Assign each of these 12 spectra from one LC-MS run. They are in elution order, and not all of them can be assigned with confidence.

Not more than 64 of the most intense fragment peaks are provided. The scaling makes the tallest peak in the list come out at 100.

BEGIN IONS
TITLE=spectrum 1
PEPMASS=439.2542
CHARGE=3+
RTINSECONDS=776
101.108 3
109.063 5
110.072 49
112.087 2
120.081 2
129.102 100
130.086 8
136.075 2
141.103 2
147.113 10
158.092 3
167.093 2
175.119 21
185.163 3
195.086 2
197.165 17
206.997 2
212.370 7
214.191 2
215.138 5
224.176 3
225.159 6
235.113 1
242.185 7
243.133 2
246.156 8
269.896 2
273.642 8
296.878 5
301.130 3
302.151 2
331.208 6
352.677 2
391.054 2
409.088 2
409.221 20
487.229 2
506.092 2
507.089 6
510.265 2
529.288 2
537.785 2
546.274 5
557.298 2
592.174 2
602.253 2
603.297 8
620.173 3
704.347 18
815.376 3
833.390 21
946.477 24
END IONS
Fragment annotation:
101.108  a(1)
110.072  imm(H)
112.087  imm(R-NH3)
136.075  imm(Y)
158.092  y(1)-NH3
167.093  int(GH-CO)
175.119  y(1)
195.086  int(GH)
214.191  a(2)
215.138  int(LE-CO)
224.176  b(2)-H2O
225.159  b(2)-NH3
242.185  b(2)
243.133  int(LE)
246.156  y(2)
273.642  y(4)^2+
301.130  int(HY)
302.151  y(5)^2+
352.677  y(6)^2+
409.221  y(3)
537.785  y(9)^2+
546.274  y(4)
603.297  y(5)
704.347  y(6)
815.376  y(7)-H2O
833.390  y(7)
946.477  y(8)
Leading candidate: KLKLETGHYAR
Reliability: secure, 99%
Modified residues: none; Residues the ladder does not order: K1-L2

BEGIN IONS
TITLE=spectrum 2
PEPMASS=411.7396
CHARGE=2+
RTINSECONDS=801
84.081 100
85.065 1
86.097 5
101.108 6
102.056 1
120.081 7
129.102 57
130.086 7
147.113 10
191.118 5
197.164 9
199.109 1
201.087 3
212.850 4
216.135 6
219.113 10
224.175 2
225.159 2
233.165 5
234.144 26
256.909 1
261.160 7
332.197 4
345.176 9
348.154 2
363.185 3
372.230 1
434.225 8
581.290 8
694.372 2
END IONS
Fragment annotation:
84.081  imm(K-NH3)
86.097  imm(L/I)
101.108  a(1)
102.056  imm(E)
120.081  imm(F)
129.102  y(1)-H2O
130.086  y(1)-NH3
147.113  y(1)
216.135  y(2)-H2O
224.175  b(2)-H2O
225.159  b(2)-NH3
234.144  y(2)
332.197  int(LFA)
345.176  y(3)-H2O
348.154  int(FAE)
363.185  y(3)
372.230  b(3)-NH3
434.225  y(4)
581.290  y(5)
694.372  y(6)
Leading candidate: KLFAESK
Reliability: secure, 99%
Modified residues: none; Residues the ladder does not order: none

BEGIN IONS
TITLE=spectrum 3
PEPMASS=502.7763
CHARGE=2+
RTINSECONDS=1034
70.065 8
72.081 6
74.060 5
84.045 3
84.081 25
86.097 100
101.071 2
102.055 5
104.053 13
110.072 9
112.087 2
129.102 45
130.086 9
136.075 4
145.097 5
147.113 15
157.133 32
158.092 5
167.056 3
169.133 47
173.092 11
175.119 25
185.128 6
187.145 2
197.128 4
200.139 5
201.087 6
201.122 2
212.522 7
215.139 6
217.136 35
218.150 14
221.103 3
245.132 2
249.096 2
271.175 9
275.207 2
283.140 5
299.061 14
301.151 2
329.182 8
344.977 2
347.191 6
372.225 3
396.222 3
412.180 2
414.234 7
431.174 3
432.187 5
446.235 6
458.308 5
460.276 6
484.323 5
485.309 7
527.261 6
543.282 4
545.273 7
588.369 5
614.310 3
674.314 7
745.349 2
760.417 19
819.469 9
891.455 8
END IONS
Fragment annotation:
84.045  imm(E-H2O)
84.081  imm(K-NH3)
86.097  imm(L/I)
102.055  imm(E)
104.053  imm(M)
129.102  y(1)-H2O
130.086  y(1)-NH3
147.113  y(1)
173.092  int(EA-CO)
200.139  y(2)-H2O
201.087  int(EA)
201.122  y(2)-NH3
217.136  a(2)
218.150  y(2)
245.132  b(2)
301.151  int(GDK)
329.182  y(3)-H2O
347.191  y(3)
414.234  int(GDKI)
432.187  int(MGDK)
446.235  y(8)^2+
460.276  y(4)
527.261  b(5)-H2O
545.273  b(5)
588.369  y(5)
760.417  y(7)
891.455  y(8)
Leading candidate: IMGDKIEAK
Reliability: secure, 99%
Modified residues: none; Residues the ladder does not order: G3-D4

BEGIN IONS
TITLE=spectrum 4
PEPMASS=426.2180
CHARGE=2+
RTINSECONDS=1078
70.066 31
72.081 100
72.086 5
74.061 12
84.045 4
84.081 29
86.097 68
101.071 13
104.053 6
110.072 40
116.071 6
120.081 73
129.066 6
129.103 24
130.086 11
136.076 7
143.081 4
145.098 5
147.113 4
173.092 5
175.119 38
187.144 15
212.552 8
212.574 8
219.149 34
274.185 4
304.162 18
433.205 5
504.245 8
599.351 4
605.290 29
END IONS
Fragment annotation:
72.081  imm(V)
74.061  imm(T)
84.045  imm(E-H2O)
120.081  imm(F)
145.098  int(TA-CO)
173.092  int(TA)
175.119  y(1)
219.149  a(2)
304.162  y(2)
433.205  y(3)
504.245  y(4)
605.290  y(5)
Leading candidate: VFTAEER
Reliability: secure, 98%
Modified residues: none; Residues the ladder does not order: V1-F2

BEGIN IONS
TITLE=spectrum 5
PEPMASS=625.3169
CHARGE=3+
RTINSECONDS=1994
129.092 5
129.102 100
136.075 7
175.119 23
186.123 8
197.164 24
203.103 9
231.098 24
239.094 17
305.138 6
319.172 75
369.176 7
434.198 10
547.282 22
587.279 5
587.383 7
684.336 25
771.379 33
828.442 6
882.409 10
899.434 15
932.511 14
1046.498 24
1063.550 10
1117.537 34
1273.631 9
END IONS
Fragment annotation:
175.119  y(1)
203.103  int(TE-CO)
231.098  int(TE)
319.172  y(3)
434.198  y(4)
547.282  y(5)
684.336  y(6)
771.379  y(7)
828.442  b(8)
882.409  y(8)-NH3
899.434  y(8)
1046.498  y(9)
1117.537  y(10)
1273.631  y(12)
Leading candidate: KITEEGVAFQSHIDGSR
Reliability: uncertain, 50%
Could also be: KITEEGVAFQSHLDGSR (uncertain, 50%)

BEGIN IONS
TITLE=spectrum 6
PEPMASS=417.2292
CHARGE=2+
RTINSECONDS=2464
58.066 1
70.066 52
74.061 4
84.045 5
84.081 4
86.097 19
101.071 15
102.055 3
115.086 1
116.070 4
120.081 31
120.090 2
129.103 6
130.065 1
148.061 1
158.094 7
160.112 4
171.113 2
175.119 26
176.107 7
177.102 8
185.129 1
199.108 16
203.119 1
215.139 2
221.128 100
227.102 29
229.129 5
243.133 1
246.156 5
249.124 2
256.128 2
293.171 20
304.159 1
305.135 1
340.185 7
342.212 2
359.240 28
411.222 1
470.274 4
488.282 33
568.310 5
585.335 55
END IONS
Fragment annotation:
70.066  imm(P)
74.061  a(1)
84.045  imm(E-H2O)
86.097  imm(L/I)
102.055  imm(E)
120.081  imm(F)
158.094  y(1)-NH3
175.119  y(1)
185.129  int(IA)
199.108  int(PE-CO)
215.139  int(EI-CO)
221.128  a(2)
227.102  int(PE)
229.129  y(2)-NH3
243.133  int(EI)
246.156  y(2)
249.124  b(2)
293.171  y(5)^2+
340.185  int(PEI)
342.212  y(3)-NH3
359.240  y(3)
411.222  int(PEIA)
470.274  y(4)-H2O
488.282  y(4)
568.310  y(5)-NH3
585.335  y(5)
Leading candidate: TFPEIAR
Reliability: secure, 99%
Modified residues: none; Residues the ladder does not order: T1-F2

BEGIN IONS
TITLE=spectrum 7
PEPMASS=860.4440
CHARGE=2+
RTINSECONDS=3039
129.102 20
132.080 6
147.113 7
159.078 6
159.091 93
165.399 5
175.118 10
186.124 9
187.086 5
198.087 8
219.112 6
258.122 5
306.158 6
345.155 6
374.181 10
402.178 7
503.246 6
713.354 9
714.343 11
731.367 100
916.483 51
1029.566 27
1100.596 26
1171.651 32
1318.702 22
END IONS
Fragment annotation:
129.102  y(1)-H2O
147.113  y(1)
159.078  int(SA)
159.091  imm(W)
186.124  int(GK)
198.087  b(3)-H2O
219.112  int(FA)
258.122  int(AW)
345.155  int(SAW)
374.181  a(4)
402.178  b(4)
503.246  y(5)-NH3
713.354  y(7)-H2O
714.343  y(7)-NH3
731.367  y(7)
916.483  y(9)
1029.566  y(10)
1100.596  y(11)
1171.651  y(12)
1318.702  y(13)
Leading candidate: GSAWFAALGKPNNTGTK
Reliability: probable, 90%
Modified residues: none; Residues the ladder does not order: G1-W4, G9-K10, P11-T16

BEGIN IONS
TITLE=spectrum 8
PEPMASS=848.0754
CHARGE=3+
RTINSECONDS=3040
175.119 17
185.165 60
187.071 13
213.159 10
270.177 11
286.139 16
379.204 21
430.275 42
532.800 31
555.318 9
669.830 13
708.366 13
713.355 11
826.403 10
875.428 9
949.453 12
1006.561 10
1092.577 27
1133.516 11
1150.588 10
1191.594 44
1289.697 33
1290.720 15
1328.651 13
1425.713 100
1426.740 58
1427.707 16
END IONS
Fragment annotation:
175.119  y(1)
185.165  a(2)
187.071  int(GE)
213.159  b(2)
270.177  b(3)
286.139  int(VGE)
430.275  y(4)
708.366  y(6)
713.355  y(13)^2+
949.453  y(17)^2+
1191.594  y(11)
1328.651  y(12)
1425.713  y(13)
Leading candidate: IVGEVM[Oxidation]GDYHPHGNQAIYDALAR
Reliability: probable, 90%
Modified residues: oxidation on M6; Residues the ladder does not order: I1-V2, E4-M6, G7-H10, G13-I17, Y18-D19, A20-A22

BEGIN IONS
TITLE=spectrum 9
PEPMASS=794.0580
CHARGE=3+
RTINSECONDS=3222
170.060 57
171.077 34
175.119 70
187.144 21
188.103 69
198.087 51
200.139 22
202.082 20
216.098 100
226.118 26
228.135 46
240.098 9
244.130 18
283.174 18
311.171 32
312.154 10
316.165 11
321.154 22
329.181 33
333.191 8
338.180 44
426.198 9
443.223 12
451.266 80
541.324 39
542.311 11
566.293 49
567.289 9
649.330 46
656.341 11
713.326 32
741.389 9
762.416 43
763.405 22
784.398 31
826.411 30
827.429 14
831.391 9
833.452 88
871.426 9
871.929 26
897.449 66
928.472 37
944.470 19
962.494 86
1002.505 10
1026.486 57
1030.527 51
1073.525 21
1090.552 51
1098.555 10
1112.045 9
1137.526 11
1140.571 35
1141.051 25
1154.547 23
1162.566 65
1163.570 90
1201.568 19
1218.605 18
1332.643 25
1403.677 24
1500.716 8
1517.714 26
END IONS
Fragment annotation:
175.119  y(1)
188.103  a(2)
198.087  b(2)-H2O
216.098  b(2)
311.171  b(3)-H2O
312.154  b(3)-NH3
321.154  y(2)-NH3
329.181  b(3)
338.180  y(2)
426.198  b(4)-NH3
443.223  b(4)
451.266  y(3)
566.293  y(4)
649.330  y(5)-CH4SO
713.326  y(5)
762.416  y(6)-CH4SO
826.411  y(6)
833.452  y(7)-CH4SO
897.449  y(7)
962.494  y(8)-CH4SO
1026.486  y(8)
1090.552  y(9)-CH4SO
1098.555  b(10)
1137.526  y(9)-NH3
1154.547  y(9)
1218.605  y(10)-CH4SO
1332.643  y(11)-CH4SO
Leading candidate: NTLNIDKNANQQEALM[Oxidation]DIYR
Reliability: secure, 99%
Modified residues: oxidation on M16; Residues the ladder does not order: N1-T2, I5-N10

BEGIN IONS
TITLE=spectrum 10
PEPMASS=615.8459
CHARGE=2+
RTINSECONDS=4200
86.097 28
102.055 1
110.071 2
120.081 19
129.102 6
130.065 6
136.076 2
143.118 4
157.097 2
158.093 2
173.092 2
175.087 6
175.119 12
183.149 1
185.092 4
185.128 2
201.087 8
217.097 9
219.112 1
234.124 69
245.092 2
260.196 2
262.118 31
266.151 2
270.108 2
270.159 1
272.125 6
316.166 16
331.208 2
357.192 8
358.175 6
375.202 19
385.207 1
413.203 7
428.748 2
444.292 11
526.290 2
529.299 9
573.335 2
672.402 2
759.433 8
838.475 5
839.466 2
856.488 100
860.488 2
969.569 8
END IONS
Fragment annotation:
86.097  imm(L/I)
102.055  imm(E)
120.081  imm(F)
129.102  int(GV-CO)
157.097  int(GV)
158.093  y(1)-NH3
175.119  y(1)
185.092  int(PS)
234.124  a(2)
245.092  b(2)-NH3
262.118  b(2)
331.208  y(3)
357.192  b(3)-H2O
358.175  b(3)-NH3
375.202  b(3)
413.203  int(PSVE)
428.748  y(8)^2+
444.292  y(4)
526.290  int(PSVEI)
573.335  y(5)
672.402  y(6)
759.433  y(7)
838.475  y(8)-H2O
839.466  y(8)-NH3
856.488  y(8)
969.569  y(9)
Leading candidate: NFIPSVEIGVR
Reliability: secure, 99%
Modified residues: none; Residues the ladder does not order: N1-F2, G9-V10

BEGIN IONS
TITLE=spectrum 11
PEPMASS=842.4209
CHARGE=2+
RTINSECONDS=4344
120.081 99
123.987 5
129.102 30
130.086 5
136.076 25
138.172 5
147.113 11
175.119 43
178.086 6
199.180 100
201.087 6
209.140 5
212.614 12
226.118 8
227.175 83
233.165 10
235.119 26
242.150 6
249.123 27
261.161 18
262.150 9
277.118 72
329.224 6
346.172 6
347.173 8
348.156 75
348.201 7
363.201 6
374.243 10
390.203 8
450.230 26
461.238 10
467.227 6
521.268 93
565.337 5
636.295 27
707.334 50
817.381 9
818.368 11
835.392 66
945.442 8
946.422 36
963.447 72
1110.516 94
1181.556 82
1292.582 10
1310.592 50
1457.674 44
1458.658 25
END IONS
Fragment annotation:
120.081  imm(F)
175.119  y(1)
199.180  a(2)
201.087  int(EA)
227.175  b(2)
233.165  int(IF-CO)
249.123  int(FE-CO)
261.161  int(IF)
262.150  y(2)
277.118  int(FE)
346.172  y(3)-NH3
347.173  int(AFQ)
348.156  int(FEA)
363.201  y(3)
374.243  b(3)
390.203  int(IFE)
450.230  y(4)
461.238  int(IFEA)
521.268  y(5)
636.295  y(6)
707.334  y(7)
817.381  y(8)-H2O
818.368  y(8)-NH3
835.392  y(8)
945.442  y(9)-H2O
946.422  y(9)-NH3
963.447  y(9)
1110.516  y(10)
1181.556  y(11)
1292.582  y(12)-H2O
1310.592  y(12)
1457.674  y(13)
Leading candidate: LIFEAFQQADASTSR
Reliability: uncertain, 50%
Could also be: IIFEAFQQADASTSR (uncertain, 50%)

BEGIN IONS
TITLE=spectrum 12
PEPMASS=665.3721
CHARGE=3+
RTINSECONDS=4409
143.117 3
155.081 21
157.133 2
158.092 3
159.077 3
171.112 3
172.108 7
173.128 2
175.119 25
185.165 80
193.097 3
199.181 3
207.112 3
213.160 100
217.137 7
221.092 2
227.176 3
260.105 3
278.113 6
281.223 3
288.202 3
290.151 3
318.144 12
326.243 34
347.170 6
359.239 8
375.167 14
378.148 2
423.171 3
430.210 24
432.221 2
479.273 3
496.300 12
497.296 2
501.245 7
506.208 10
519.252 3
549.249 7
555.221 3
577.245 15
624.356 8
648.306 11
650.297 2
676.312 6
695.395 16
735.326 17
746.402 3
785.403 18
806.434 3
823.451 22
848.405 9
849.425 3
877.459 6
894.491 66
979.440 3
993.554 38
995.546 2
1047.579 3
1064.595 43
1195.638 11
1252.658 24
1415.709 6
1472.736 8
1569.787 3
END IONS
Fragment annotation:
143.117  int(AV-CO)
155.081  int(PG)
158.092  y(1)-NH3
171.112  int(AV)
175.119  y(1)
185.165  a(2)
193.097  int(GY-CO)
199.181  int(II-CO)
213.160  b(2)
221.092  int(GY)
227.176  int(II)
260.105  int(GMA)
278.113  int(GYG)
288.202  y(2)
318.144  int(PGY)
326.243  b(3)
359.239  y(3)
375.167  int(PGYG)
423.171  int(YGMA)
479.273  y(4)-NH3
496.300  y(4)
506.208  int(PGYGM)
577.245  int(PGYGMA)
624.356  y(5)
695.395  y(6)
785.403  y(15)^2+
806.434  y(7)-NH3
823.451  y(7)
877.459  y(8)-NH3
894.491  y(8)
993.554  y(9)
1047.579  y(10)-NH3
1064.595  y(10)
1195.638  y(11)
1252.658  y(12)
1415.709  y(13)
1472.736  y(14)
1569.787  y(15)
Leading candidate: VIIVPGYGMAVAQAQHALR
Reliability: secure, 99%
Modified residues: none; Residues the ladder does not order: V1-I2

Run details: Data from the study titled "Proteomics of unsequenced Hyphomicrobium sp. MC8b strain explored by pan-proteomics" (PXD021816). Sample organism: Hyphomicrobium sp. MC8b. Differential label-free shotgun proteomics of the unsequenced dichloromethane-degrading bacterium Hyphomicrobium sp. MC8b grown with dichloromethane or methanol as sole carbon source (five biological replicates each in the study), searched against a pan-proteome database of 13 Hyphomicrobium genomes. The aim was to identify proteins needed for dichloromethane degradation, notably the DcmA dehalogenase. The sample: strain: MC8b; material: cells; medium: mineral minimal medium; time: exponential phase; genome: PRJEB40967. enzyme=trypsin. Instrument | Q Exactive HF.